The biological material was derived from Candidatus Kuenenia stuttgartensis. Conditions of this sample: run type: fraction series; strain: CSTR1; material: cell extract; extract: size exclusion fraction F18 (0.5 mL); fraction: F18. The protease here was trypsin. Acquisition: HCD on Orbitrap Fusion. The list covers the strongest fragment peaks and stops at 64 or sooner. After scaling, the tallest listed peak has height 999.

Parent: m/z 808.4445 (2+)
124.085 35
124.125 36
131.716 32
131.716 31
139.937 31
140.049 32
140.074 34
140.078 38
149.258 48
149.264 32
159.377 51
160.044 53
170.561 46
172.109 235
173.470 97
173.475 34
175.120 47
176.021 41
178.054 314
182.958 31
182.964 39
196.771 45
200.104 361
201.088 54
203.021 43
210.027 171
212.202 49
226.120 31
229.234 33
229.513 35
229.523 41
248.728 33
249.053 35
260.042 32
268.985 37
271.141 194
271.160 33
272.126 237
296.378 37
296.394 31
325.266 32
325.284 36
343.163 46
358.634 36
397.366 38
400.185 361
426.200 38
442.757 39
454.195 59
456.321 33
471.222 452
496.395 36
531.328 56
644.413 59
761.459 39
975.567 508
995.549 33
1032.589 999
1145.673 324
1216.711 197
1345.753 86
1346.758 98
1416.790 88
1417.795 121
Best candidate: (cam)-AAAEAIGPAYLGSVLR
Confidence in the match: likely, 75%
Peak annotations: 1032.589 [y10] | 975.567 [y9] | 471.222 [b5] | 200.104 [b2] | 400.185 [b4] | 1145.673 [y11] | 272.126 [internal AAE] | 172.109 [a2] | 1216.711 [y12] | 271.141 [b3] | 1417.795 [y14 13C] | 1346.758 [y13 13C] | 1416.790 [y14] | 1345.753 [y13] | 644.413 [y6] | 531.328 [y5] | 201.088 [internal AE] | 175.120 [y1] | 343.163 [internal AAEA] | 226.120 [internal GPA]